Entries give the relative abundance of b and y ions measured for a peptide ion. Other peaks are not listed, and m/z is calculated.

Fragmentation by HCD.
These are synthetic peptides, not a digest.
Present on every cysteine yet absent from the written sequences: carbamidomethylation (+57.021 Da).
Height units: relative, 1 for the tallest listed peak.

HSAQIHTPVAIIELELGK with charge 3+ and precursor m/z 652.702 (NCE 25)
(147.113, 0.03) y1
(204.134, 0.08) y2
(225.098, 0.08) b2
(317.218, 0.12) y3
(337.672, 0.39) b6^2
(388.196, 1.00) b7^2
(424.194, 0.02) b4
(446.261, 0.05) y4
(486.257, 0.21) b9^2
(521.775, 0.24) b10^2
(537.278, 0.11) b5
(559.345, 0.06) y5
(578.317, 0.17) b11^2
(591.361, 0.61) y11^2
(634.859, 0.09) b12^2
(641.884, 0.14) y12^2
(674.337, 0.13) b6
(688.388, 0.14) y6
(699.380, 0.14) b13^2
(710.414, 0.02) y13^2
(755.922, 0.05) b14^2
(775.385, 0.32) b7
(801.472, 0.22) y7
(820.444, 0.10) b15^2
(866.504, 0.14) y16^2
(876.986, 0.02) b16^2
(905.497, 0.02) b17^2
(910.020, 0.17) y17^2
(914.556, 0.15) y8
(985.593, 0.29) y9
(1084.661, 0.05) y10
(1181.714, 0.64) y11
(1282.762, 0.07) y12

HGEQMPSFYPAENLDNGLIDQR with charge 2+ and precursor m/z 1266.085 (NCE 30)
(175.119, 0.09) y1
(195.088, 0.24) b2
(303.178, 1.00) y2
(324.130, 0.19) b3
(418.204, 0.12) y3
(452.189, 0.49) b4
(531.289, 0.04) y4
(583.229, 0.93) b5
(701.394, 0.09) y6
(767.314, 0.03) b7
(815.437, 0.42) y7
(914.383, 0.18) b8
(930.464, 0.12) y8
(1043.548, 0.04) y9
(1077.446, 0.44) b9
(1157.591, 0.13) y10
(1357.671, 0.03) y12
(1454.723, 0.49) y13
(1617.787, 0.13) y14
(1948.940, 0.16) y17

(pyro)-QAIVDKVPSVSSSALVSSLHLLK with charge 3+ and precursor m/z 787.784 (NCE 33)
(147.113, 0.17) y1
(183.076, 0.02) b2
(260.197, 0.14) y2
(296.160, 0.24) b3
(355.732, 0.02) y6^2
(373.281, 0.12) y3
(395.229, 0.28) b4
(399.248, 0.05) y7^2
(417.740, 0.02) b8^2
(448.782, 0.09) y8^2
(461.256, 0.05) b9^2
(505.324, 0.08) y9^2
(510.256, 0.15) b5
(510.340, 0.24) y4
(510.790, 0.08) b10^2
(540.842, 0.03) y10^2
(554.306, 0.27) b11^2
(584.358, 0.02) y11^2
(623.424, 0.08) y5
(627.874, 0.01) y12^2
(638.351, 0.13) b6
(641.338, 0.01) b13^2
(671.390, 0.03) y13^2
(710.456, 0.25) y6
(733.398, 0.03) b15^2
(737.419, 0.88) b7
(797.488, 1.00) y7
(812.967, 0.12) y16^2
(826.449, 0.01) b17^2
(834.472, 0.03) b8
(862.501, 0.02) y17^2
(896.556, 0.77) y8
(921.504, 0.24) b9
(984.062, 0.03) y19^2
(995.036, 0.02) b20^2
(1009.640, 0.40) y9
(1020.572, 0.23) b10
(1051.578, 0.02) b21^2
(1080.678, 0.17) y10
(1107.604, 0.05) b11
(1167.710, 0.10) y11
(1194.636, 0.02) b12
(1254.742, 0.07) y12
(1341.774, 0.09) y13
(1352.706, 0.08) b14
(1465.790, 0.03) b15
(1624.927, 0.03) y16

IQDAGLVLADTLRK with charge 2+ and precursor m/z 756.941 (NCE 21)
(147.113, 0.19) y1
(242.150, 0.70) b2
(357.177, 0.59) b3
(428.214, 0.26) b4
(485.235, 0.11) b5
(517.346, 0.66) y4
(578.856, 0.27) y11^2
(598.320, 0.33) b6
(632.373, 0.30) y5
(636.370, 0.42) y12^2
(683.888, 0.21) b13^2
(697.388, 0.38) b7
(700.399, 0.38) y13^2
(703.410, 0.70) y6
(810.472, 0.20) b8
(816.494, 1.00) y7
(881.509, 0.11) b9
(915.562, 0.80) y8
(996.536, 0.46) b10
(1028.646, 0.20) y9
(1085.668, 0.54) y10
(1156.705, 0.22) y11
(1271.732, 0.92) y12

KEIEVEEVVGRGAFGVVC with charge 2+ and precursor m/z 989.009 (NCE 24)
(179.048, 0.11) y1
(258.145, 0.02) b2
(278.117, 0.14) y2
(371.229, 0.04) b3
(434.207, 0.05) y4
(500.271, 0.05) b4
(581.275, 0.08) y5
(599.340, 0.09) b5
(698.875, 0.02) b13^2
(709.334, 0.03) y7
(728.383, 0.06) b6
(772.409, 0.11) b14^2
(800.920, 0.09) b15^2
(850.454, 0.77) b16^2
(857.425, 0.05) b7
(865.435, 0.03) y8
(899.989, 1.00) b17^2
(922.456, 0.20) y9
(956.494, 0.11) b8
(1021.525, 0.13) y10
(1055.562, 0.16) b9
(1112.583, 0.03) b10
(1120.593, 0.06) y11
(1249.636, 0.07) y12
(1268.684, 0.07) b11
(1325.706, 0.01) b12
(1378.678, 0.09) y13
(1396.743, 0.08) b13
(1477.747, 0.04) y14
(1543.812, 0.07) b14
(1606.789, 0.02) y15
(1699.901, 0.04) b16
(1719.873, 0.02) y16
(1798.970, 0.01) b17
(1848.916, 0.02) y17